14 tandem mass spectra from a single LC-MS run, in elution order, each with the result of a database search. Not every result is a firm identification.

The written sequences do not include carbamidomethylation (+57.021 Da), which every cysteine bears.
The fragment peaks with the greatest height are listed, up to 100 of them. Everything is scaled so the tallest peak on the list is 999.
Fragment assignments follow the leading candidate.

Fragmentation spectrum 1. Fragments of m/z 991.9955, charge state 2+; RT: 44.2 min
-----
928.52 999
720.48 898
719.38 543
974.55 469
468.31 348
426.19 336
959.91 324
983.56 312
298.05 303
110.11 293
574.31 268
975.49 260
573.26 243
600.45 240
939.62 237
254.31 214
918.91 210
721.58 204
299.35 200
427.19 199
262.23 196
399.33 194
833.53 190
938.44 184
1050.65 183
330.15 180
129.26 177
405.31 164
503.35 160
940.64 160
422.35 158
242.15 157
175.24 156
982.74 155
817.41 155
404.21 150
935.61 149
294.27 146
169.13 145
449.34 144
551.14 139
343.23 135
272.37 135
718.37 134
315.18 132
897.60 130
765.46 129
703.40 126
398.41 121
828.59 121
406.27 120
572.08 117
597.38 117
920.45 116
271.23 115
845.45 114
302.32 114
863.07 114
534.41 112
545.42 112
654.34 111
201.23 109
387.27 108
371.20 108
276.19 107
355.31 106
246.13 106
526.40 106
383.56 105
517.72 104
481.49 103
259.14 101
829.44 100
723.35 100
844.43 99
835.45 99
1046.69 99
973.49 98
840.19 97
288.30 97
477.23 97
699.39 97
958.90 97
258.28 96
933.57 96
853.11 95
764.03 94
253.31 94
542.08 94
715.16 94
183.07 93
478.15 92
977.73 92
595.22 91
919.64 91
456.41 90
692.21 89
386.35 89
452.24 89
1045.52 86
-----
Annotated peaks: 262.23: y2+; 399.33: y3+; 597.38: y5+; 654.34: y6+; 259.14: b4+; 330.15: b5+; 477.23: b6+; 1045.52: b11+; 982.74: precursor-H2O++; 110.11: imm. H
Suggested sequence: SGGGAFANINRPVSGPTHDK with an M+1 precursor, probability 75%; SGGGAFADINRPVSGPTHDK, probability 15%
More than one peptide fits the precursor and some of the fragments.

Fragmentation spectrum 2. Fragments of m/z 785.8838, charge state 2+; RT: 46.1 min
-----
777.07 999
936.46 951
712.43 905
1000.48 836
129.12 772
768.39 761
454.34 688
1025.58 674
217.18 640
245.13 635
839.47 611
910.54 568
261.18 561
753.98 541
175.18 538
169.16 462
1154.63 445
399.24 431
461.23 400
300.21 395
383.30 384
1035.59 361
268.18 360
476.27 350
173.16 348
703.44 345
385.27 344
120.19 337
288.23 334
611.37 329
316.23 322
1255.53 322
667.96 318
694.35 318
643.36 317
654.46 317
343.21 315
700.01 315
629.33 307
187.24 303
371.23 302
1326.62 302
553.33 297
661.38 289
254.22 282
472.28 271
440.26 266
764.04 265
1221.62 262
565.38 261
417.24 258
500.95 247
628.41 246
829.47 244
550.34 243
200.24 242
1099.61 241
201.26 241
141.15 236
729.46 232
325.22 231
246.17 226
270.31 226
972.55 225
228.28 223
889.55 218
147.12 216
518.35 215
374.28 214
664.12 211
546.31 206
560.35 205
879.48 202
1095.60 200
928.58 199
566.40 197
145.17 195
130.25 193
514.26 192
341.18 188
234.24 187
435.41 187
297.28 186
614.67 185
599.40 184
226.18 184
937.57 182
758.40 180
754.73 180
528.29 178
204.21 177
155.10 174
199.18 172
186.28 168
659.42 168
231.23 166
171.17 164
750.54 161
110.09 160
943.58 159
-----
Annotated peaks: 175.18: y1+; 246.17: y2+; 383.30: y3+; 454.34: y4+; 553.33: y5+; 654.46: y6+; 768.39: y7+; 839.47: y8+; 910.54: y9+; 1025.58: y10+; 1154.63: y11+; 1255.53: y12+; 628.41: y12++; 1326.62: y13+; 664.12: y13++; 712.43: y14++; 245.13: b2+; 316.23: b3+; 417.24: b4+; 546.31: b5+; 661.38: b6+; 228.28: y2-H2O+; 399.24: b4-H2O+; 528.29: b5-H2O+; 643.36: b6-H2O+; 1000.48: b10-H2O+; 1099.61: b11-H2O+; 217.18: a2+; 288.23: a3+; 518.35: a5+; 777.07: precursor-H2O++; 110.09: imm. H
Suggested sequence: FPATEN(deam)AANTVAHAR, probability 99%
Explained intensity: 43% | Residues whose order the peaks leave open: none

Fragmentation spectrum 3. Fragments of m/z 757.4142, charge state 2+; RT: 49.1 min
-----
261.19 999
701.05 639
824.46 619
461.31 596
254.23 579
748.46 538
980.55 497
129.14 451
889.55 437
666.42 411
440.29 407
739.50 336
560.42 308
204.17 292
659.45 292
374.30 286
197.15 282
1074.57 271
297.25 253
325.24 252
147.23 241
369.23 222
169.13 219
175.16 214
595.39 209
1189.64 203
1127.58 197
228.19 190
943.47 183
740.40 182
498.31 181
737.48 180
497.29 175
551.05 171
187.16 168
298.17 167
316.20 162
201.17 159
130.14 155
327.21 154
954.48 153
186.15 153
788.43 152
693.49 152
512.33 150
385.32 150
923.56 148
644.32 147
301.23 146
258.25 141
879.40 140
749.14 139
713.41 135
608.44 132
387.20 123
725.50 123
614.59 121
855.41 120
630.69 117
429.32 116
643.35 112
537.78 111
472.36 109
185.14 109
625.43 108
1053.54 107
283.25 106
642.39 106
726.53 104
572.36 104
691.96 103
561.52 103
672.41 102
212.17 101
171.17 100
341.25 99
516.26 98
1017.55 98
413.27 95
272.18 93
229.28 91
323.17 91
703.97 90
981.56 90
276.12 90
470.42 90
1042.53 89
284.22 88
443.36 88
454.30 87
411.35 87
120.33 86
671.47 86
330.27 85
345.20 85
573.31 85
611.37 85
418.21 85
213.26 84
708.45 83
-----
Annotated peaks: none made
Suggested sequence: no peptide assigned

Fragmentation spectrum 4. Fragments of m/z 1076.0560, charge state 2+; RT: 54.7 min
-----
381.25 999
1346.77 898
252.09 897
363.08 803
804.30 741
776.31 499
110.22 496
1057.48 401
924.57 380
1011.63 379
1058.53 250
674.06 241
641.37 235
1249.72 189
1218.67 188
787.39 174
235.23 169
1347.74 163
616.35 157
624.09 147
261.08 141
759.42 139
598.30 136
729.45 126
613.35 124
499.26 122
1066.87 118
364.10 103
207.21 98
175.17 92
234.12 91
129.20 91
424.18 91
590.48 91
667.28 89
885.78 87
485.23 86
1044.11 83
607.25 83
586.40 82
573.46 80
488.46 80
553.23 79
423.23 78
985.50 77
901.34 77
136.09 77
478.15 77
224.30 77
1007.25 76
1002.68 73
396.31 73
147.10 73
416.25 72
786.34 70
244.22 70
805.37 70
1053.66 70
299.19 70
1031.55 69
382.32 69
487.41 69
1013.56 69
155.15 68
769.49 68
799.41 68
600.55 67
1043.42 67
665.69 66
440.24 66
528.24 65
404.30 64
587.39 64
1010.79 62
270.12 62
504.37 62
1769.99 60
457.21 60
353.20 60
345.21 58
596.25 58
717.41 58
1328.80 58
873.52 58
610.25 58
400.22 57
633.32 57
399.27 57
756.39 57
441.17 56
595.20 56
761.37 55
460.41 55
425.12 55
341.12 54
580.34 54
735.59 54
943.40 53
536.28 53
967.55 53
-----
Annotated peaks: 147.10: y1+; 404.30: y4+; 756.39: y7+; 924.57: y9+; 1053.66: y10+; 1249.72: y12+; 1346.77: y13+; 674.06: y13++; 1769.99: y16+; 885.78: y16++; 1007.25: y18++; 252.09: b2+; 381.25: b3+; 478.15: b4+; 641.37: b5+; 804.30: b6+; 901.34: b7+; 485.23: y5-H2O+; 616.35: y12-H2O++; 1328.80: y13-H2O+; 234.12: b2-H2O+; 235.23: b2-NH3+; 363.08: b3-H2O+; 624.09: b5-NH3+; 786.34: b6-H2O+; 787.39: b6-NH3+; 353.20: a3+; 613.35: a5+; 776.31: a6+; 873.52: a7+; 1066.87: precursor-H2O++; 136.09: imm. Y; 382.32: b3+ 13C; 805.37: b6+ 13C; 1347.74: y13+ 13C
Suggested sequence: HNEPYYPPVEPARPVGSLK with an M+1 precursor, probability 99%
Explained intensity: 57% | Residues whose order the peaks leave open: P8-V9, P11-A12, R13-V15, G16-L18

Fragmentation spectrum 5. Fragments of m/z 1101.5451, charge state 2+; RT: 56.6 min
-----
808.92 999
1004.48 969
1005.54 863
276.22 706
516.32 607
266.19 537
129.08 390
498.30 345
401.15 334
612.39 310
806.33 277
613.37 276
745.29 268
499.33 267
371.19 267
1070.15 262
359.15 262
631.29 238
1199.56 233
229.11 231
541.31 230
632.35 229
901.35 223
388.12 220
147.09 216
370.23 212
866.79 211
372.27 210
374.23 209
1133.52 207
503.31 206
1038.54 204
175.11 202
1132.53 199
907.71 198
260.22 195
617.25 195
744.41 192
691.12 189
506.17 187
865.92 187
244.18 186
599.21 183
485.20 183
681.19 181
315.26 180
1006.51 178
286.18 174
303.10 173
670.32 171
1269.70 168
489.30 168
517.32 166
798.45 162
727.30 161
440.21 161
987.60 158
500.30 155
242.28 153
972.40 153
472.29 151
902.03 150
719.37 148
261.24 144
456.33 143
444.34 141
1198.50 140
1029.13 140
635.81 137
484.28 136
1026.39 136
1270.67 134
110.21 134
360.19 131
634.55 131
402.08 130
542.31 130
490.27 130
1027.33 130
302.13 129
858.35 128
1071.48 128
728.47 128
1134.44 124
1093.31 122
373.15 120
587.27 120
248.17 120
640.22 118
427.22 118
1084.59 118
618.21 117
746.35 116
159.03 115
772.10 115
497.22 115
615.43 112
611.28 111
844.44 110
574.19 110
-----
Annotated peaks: 147.09: y1+; 260.22: y2+; 388.12: y3+; 516.32: y4+; 631.29: y5+; 744.41: y6+; 1004.48: y8+; 1132.53: y9+; 1269.70: y10+; 808.92: y13++; 865.92: y14++; 286.18: b3+; 401.15: b4+; 472.29: b5+; 587.27: b6+; 1198.50: b11+; 129.08: y1-H2O+; 370.23: y3-H2O+; 371.19: y3-NH3+; 498.30: y4-H2O+; 640.22: b7-H2O+; 517.32: y4+ 13C; 1270.67: y10+ 13C
Suggested sequence: GDIDAN(deam)AFQHKPYLDQQIK, probability 65%; GDIDAN(deam)AFQHKPYLDQQLK, probability 30%
Mass alone cannot separate the I and L versions.

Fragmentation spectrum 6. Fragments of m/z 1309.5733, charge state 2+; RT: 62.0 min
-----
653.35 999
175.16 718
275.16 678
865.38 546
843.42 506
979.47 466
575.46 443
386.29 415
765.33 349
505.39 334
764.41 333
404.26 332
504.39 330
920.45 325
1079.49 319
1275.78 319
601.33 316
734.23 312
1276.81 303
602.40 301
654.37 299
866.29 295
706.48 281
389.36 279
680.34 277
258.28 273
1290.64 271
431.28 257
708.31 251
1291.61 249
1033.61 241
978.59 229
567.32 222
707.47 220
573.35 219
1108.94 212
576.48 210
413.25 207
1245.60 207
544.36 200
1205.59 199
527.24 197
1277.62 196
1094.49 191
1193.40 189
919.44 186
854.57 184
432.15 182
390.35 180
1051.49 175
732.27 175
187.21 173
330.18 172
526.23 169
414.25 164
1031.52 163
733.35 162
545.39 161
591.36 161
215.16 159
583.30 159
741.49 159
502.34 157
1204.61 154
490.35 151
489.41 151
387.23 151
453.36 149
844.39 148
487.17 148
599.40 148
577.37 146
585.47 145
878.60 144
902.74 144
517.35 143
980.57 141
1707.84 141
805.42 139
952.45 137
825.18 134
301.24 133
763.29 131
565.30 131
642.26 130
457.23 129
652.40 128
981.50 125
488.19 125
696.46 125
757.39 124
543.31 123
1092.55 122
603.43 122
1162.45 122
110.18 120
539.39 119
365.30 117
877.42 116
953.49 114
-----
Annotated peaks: 175.16: y1+; 453.36: y3+; 653.35: y5+; 865.38: y7+; 978.59: y8+; 1204.61: y10+; 1275.78: y11+; 275.16: b2+; 404.26: b3+; 567.32: b4+; 680.34: b5+; 843.42: b6+; 1079.49: b8+; 565.30: y4-NH3+; 386.29: b3-H2O+; 652.40: a5+; 952.45: a7+; 1051.49: a8+; 387.23: b3-H2O+ 13C; 654.37: y5+ 13C; 844.39: b6+ 13C; 866.29: y7+ 13C; 1276.81: y11+ 13C
Suggested sequence: HHEYLYHVM(ox)DAPEIPDAEYDR with an M+2 precursor, probability 99%
Explained intensity: 34% | Residues whose order the peaks leave open: H7-V8, M9-D10, P12-E13, P15-D16, A17-E18, Y19-D20

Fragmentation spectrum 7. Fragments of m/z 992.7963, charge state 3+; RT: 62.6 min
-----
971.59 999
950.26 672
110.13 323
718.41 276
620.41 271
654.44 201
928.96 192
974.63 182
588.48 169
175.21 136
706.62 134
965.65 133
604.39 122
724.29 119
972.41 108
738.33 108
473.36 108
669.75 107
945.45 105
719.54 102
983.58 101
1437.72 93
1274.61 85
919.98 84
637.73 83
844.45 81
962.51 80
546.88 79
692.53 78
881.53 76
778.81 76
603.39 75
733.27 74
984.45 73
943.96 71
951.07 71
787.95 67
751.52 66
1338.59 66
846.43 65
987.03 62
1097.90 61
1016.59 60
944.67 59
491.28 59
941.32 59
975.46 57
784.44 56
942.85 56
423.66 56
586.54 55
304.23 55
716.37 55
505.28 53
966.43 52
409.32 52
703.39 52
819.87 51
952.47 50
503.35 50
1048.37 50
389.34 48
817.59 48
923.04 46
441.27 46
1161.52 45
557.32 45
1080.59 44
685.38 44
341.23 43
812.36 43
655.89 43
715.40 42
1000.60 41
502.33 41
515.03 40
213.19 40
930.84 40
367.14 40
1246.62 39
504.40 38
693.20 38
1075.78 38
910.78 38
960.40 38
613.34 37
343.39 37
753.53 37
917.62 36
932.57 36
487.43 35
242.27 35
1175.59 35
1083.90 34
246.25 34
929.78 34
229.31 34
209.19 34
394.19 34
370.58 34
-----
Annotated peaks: 175.21: y1+; 304.23: y2+; 718.41: y6+; 817.59: y7+; 945.45: y8+; 473.36: y8++; 1161.52: y10+; 751.52: y13++; 588.48: b4+; 620.41: b9++; 1338.59: b10+; 669.75: b10++; 738.33: b11++; 844.45: b13++; 1080.59: b17++; 603.39: y5-H2O+; 604.39: y5-NH3+; 110.13: imm. H; 719.54: y6+ 13C
Suggested sequence: MRHYEIVFM(diox)VHPDQSEQVPGM(ox)IER, probability 85%
Explained intensity: 26% | Residues whose order the peaks leave open: M1-Y4, E5-M9, P12-D13, S15-E16, P19-I22

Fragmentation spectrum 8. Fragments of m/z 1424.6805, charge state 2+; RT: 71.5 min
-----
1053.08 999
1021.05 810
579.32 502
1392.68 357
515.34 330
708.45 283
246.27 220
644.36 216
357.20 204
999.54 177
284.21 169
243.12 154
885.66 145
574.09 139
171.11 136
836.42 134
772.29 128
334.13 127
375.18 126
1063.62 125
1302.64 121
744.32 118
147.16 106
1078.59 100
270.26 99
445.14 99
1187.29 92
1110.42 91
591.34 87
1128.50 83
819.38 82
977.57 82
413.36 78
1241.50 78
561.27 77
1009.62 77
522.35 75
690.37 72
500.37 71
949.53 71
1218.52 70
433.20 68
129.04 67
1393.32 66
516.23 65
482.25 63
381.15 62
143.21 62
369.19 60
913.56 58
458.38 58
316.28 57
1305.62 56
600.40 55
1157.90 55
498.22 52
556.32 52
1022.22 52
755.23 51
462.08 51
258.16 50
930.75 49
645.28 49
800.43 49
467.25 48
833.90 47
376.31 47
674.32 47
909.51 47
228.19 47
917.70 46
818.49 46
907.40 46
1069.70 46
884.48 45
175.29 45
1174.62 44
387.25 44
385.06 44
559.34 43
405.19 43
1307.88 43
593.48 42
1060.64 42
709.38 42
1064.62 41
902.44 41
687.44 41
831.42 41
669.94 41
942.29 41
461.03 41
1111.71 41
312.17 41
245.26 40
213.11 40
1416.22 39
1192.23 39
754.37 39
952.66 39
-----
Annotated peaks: 147.16: y1+; 246.27: y2+; 375.18: y3+; 522.35: y4+; 579.32: y5+; 708.45: y6+; 836.42: y7+; 949.53: y8+; 1063.62: y9+; 1305.62: y11+; 909.51: y15++; 1009.62: y17++; 1053.08: y18++; 1110.42: y19++; 171.11: b2+; 284.21: b3+; 413.36: b4+; 500.37: b5+; 744.32: b7+; 831.42: b8+; 902.44: b9+; 1302.64: b12+; 129.04: y1-H2O+; 228.19: y2-H2O+; 357.20: y3-H2O+; 561.27: y5-H2O+; 690.37: y6-H2O+; 818.49: y7-H2O+; 819.38: y7-NH3+; 1174.62: y10-H2O+; 482.25: b5-H2O+; 884.48: b9-H2O+; 143.21: a2+; 709.38: y6+ 13C; 1064.62: y9+ 13C
Suggested sequence: AVIESEN(deam)SAERDQLLENLQEGM(ox)EVK, probability 98%
Explained intensity: 45% | Residues whose order the peaks leave open: A1-V2, R11-D12, Q13-L14, L15-E16

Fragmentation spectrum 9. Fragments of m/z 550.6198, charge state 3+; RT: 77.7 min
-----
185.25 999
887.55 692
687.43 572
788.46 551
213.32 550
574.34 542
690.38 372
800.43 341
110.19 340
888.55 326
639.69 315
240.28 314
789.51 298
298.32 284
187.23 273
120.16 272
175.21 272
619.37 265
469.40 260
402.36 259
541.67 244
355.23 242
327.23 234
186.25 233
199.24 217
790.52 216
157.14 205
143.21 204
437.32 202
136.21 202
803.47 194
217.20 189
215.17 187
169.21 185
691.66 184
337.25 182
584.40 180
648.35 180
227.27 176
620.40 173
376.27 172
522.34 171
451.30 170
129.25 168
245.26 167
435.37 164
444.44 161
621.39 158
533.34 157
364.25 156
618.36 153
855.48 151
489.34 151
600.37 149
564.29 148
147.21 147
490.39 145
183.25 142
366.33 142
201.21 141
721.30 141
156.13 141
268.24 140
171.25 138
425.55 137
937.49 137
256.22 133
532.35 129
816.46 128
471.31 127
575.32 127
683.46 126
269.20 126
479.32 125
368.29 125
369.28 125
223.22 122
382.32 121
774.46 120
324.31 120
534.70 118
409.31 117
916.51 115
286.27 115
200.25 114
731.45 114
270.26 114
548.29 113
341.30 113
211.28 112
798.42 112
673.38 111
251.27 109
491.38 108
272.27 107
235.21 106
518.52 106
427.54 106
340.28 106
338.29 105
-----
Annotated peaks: none made
Suggested sequence: not identified

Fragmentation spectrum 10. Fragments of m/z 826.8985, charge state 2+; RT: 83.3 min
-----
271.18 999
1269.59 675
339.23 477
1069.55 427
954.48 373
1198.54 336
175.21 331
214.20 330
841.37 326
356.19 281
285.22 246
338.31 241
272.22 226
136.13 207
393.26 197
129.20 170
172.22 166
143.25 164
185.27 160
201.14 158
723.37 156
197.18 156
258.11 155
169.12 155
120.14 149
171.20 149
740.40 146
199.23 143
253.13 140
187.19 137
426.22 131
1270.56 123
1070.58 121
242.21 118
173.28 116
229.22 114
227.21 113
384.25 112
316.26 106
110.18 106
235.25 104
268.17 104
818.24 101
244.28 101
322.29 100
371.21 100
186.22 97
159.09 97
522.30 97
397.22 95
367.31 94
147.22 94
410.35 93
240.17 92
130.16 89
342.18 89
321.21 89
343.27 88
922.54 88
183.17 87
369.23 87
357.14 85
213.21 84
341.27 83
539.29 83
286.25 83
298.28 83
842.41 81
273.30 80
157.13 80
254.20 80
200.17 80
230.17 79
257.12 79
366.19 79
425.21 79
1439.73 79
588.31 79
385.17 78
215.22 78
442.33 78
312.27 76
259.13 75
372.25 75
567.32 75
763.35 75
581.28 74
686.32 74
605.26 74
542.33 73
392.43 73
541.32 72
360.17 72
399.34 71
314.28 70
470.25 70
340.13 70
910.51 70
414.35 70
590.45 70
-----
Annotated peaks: 175.21: y1+; 322.29: y2+; 393.26: y3+; 522.30: y4+; 740.40: y5+; 841.37: y6+; 954.48: y7+; 1069.55: y8+; 1198.54: y9+; 1269.59: y10+; 1439.73: y12+; 214.20: b2+; 271.18: b3+; 384.25: b4+; 157.13: y1-H2O+; 723.37: y5-NH3+; 197.18: b2-NH3+; 253.13: b3-H2O+; 366.19: b4-H2O+; 367.31: b4-NH3+; 567.32: b6-NH3+; 356.19: a4+; 120.14: imm. F; 842.41: y6+ 13C; 1070.58: y8+ 13C; 1270.56: y10+ 13C
Suggested sequence: VNGIAEDLTW(diox)EAFR, probability 90%
Explained intensity: 43% | Residues whose order the peaks leave open: V1-N2

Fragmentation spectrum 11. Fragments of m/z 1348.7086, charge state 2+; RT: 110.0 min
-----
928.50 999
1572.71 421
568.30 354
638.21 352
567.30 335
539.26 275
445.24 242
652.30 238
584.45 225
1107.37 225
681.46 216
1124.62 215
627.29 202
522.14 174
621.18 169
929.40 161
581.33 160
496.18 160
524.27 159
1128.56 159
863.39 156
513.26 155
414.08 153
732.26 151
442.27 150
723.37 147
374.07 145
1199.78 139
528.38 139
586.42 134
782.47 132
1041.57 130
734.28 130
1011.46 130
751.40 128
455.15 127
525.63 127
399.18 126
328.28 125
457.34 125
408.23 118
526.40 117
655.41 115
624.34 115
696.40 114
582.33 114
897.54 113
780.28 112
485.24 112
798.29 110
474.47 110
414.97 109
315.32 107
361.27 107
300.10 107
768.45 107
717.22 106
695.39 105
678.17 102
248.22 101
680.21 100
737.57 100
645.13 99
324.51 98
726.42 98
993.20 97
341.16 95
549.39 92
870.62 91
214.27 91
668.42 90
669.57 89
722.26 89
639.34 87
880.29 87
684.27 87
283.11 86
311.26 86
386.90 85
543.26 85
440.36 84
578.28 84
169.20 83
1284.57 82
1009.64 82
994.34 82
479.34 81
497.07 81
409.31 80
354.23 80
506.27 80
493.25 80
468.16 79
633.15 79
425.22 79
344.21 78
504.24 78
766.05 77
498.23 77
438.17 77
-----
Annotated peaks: 248.22: y2+; 361.27: y3+; 474.47: y4+; 732.26: y6+; 928.50: y8+; 1041.57: y9+; 1128.56: y10+; 1199.78: y11+; 1572.71: y14+; 214.27: b2+; 328.28: b3+; 399.18: b4+; 513.26: b5+; 584.45: b6+; 655.41: b7+; 768.45: b8+; 897.54: b9+; 1011.46: b10+; 1124.62: b11+; 344.21: y3-NH3+; 457.34: y4-NH3+; 496.18: b5-NH3+; 567.30: b6-NH3+; 638.21: b7-NH3+; 751.40: b8-NH3+; 880.29: b9-NH3+; 1107.37: b11-NH3+; 300.10: a3+; 485.24: a5+; 627.29: a7+; 639.34: b7-NH3+ 13C; 929.40: y8+ 13C
Suggested sequence: VNNANAALENLPEFASLPVEELITK, probability 99%
Explained intensity: 43% | Specificity: one end was not made by the enzyme | Residues whose order the peaks leave open: V1-N2, P12-F14, P18-V19, T24-K25

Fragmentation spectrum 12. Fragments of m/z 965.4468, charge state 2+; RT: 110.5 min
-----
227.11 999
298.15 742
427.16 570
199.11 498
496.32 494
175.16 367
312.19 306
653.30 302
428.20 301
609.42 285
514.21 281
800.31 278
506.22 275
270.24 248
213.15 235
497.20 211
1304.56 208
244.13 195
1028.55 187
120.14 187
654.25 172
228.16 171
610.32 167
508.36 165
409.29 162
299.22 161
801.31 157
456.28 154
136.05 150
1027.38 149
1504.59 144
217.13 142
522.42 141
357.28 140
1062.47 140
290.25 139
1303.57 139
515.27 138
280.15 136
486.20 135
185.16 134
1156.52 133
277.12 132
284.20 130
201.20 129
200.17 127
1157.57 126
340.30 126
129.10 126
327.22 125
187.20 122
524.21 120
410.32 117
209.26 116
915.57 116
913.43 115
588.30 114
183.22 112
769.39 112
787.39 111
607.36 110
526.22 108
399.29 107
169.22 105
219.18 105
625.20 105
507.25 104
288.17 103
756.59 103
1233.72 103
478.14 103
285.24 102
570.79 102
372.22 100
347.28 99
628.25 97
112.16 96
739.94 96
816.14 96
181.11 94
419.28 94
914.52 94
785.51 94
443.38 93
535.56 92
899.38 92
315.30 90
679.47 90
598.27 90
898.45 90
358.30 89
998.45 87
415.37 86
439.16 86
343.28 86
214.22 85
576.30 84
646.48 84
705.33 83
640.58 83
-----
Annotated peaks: 175.16: y1+; 290.25: y2+; 419.28: y3+; 506.22: y4+; 653.30: y5+; 800.31: y6+; 913.43: y7+; 1027.38: y8+; 1156.52: y9+; 1303.57: y10+; 227.11: b2+; 298.15: b3+; 427.16: b4+; 514.21: b5+; 280.15: b3-H2O+; 496.32: b5-H2O+; 199.11: a2+; 270.24: a3+; 399.29: a4+; 486.20: a5+; 120.14: imm. F; 497.20: b5-H2O+ 13C; 507.25: y4+ 13C; 801.31: y6+ 13C
Suggested sequence: (+26)-EAAESLFENLFFSEDR, probability 85%
Explained intensity: 42% | Residues whose order the peaks leave open: E1-A2

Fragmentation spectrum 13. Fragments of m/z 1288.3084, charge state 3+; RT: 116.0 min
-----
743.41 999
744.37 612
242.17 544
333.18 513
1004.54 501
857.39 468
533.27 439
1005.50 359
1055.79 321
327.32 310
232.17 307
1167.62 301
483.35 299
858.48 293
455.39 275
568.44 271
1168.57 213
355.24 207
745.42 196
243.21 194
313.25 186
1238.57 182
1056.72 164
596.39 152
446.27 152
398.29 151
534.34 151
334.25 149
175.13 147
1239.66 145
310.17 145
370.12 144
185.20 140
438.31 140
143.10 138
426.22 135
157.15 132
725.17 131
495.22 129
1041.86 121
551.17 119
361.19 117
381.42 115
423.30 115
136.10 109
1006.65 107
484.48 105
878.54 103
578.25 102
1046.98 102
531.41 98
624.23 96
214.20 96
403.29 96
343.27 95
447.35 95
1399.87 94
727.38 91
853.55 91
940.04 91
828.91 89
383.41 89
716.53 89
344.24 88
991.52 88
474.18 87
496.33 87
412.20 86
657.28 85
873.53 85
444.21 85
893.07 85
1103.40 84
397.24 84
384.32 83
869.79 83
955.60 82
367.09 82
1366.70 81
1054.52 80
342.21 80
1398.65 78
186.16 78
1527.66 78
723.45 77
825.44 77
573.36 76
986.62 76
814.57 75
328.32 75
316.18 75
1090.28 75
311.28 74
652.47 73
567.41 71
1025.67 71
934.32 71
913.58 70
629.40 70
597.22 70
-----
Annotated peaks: 175.13: y1+; 232.17: y2+; 333.18: y3+; 446.27: y4+; 533.27: y5+; 1004.54: y9+; 1167.62: y10+; 1238.57: y11+; 1398.65: y12+; 1527.66: y13+; 185.20: b2+; 242.17: b3+; 355.24: b4+; 426.22: b5+; 483.35: b6+; 596.39: b7+; 1366.70: b15+; 1055.79: b22++; 316.18: y3-NH3+; 629.40: y6-NH3+; 825.44: b18-H2O++; 940.04: b20-H2O++; 157.15: a2+; 398.29: a5+; 743.41: y7+ or b8+; 857.39: y8+ or b10+; 136.10: imm. Y; 484.48: b6+ 13C; 534.34: y5+ 13C; 597.22: b7+ 13C; 1005.50: y9+ 13C
Suggested sequence: ALGIAGIFGGEHSGVN(deam)GETQNVLLECAYFNPLSITGR, probability 65%; ALGIAGIFGGEHSGVNGETQN(deam)VLLECAYFNPLSITGR, probability 15%; ALGIAGIFGGEHSGVNGETQNVLLECAYFNPLSITGR with an M+1 precursor, probability 5%; ALGIAGIFGGEHSGVNGETQ(deam)NVLLECAYFNPLSITGR, probability 5%

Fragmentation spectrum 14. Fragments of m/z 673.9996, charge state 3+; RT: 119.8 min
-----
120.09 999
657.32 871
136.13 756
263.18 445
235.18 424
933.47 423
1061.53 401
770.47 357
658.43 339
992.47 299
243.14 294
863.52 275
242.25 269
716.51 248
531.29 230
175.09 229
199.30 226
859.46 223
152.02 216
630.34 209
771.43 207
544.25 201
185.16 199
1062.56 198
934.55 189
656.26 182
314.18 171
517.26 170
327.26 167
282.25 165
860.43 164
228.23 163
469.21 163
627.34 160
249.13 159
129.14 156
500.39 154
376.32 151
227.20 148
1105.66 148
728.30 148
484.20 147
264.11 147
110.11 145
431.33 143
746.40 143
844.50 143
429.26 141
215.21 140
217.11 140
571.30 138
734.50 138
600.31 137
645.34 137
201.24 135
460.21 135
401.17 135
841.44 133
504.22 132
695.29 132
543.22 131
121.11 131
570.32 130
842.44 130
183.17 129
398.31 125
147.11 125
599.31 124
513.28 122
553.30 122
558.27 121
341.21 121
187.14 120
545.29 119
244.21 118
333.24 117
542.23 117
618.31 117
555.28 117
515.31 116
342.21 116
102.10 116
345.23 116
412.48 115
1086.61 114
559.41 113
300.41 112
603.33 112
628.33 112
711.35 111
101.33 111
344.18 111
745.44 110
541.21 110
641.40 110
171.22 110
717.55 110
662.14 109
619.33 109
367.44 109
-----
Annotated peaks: 175.09: y1+; 469.21: y3+; 235.18: y3++; 570.32: y4+; 657.32: y5+; 770.47: y6+; 933.47: y7+; 1061.53: y8+; 844.50: y14++; 460.21: b4+; 618.31: b6+; 859.46: b8+; 553.30: y4-NH3+; 728.30: b7-H2O+; 531.29: b5+ or y8++; 120.09: imm. F; 136.13: imm. Y; 658.43: y5+ 13C; 771.43: y6+ 13C; 934.55: y7+ 13C; 1062.56: y8+ 13C
Suggested sequence: DSEQASQLVQYLSTFFR with an M+1 precursor, probability 99%
Explained intensity: 37% | Residues whose order the peaks leave open: D1-E3, A5-S6, Q7-L8

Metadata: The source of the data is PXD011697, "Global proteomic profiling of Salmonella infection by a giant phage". Sample details: organism: Salmonella enterica serovar Typhimurium; material: cells; medium: M9CA medium with glucose. Enzyme used for proteolysis: trypsin. Acquisition was done on Orbitrap Fusion Lumos. Fragment m/z values are accurate only to about 0.5.